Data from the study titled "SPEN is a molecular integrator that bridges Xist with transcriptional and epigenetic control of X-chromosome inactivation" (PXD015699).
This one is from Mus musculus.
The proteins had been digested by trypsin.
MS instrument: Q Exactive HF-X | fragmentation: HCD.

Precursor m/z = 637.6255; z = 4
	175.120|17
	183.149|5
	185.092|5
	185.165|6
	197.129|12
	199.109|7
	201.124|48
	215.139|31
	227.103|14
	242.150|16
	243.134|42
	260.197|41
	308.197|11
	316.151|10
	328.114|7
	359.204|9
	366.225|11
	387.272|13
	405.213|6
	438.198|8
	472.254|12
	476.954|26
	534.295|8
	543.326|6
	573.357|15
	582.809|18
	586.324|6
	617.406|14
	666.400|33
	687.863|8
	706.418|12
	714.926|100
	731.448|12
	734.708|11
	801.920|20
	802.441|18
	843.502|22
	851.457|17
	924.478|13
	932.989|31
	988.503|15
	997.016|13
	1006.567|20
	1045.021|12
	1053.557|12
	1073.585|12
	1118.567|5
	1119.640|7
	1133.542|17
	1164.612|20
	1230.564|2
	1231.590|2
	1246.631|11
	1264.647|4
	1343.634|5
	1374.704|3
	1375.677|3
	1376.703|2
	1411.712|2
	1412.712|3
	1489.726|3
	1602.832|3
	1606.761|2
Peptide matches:
  VPIPPIPEYLPPVNLIHRDVLR (very likely, 90%)
Mods: none | Chemical formula: C121H195N31O29 | Monoisotopic mass: 2546.4737 Da | Error: -0.3 ppm | Matched intensity: 33% | Bonds covered: 8 of 21 | Protein match: Developmental pluripotency-associated protein 4 (Dppa4, Q8CCG4) | Position in protein: 69-90 | Species: Mus musculus | Observed mass: 2546.473 Da
Ions assigned: 175.120 y(1), 387.272 y(3), 666.400 y(11)^2, 714.926 y(12)^2, 476.954 y(12)^3, 197.129 b(2), 617.406 b(6), 843.502 b(8), 1006.567 b(9), 1119.640 b(10), 706.418 y(12)-NH3^2, 308.197 int(PIP), 534.295 int(PPIPE)
Probable co-eluting peptide: TVLELQYVLDKLGDDDVRTDLK [z=4] - 201.124 b(2), 260.197 y(2), 731.448 y(6), 1133.542 y(10), 1246.631 y(11), 1602.832 y(14)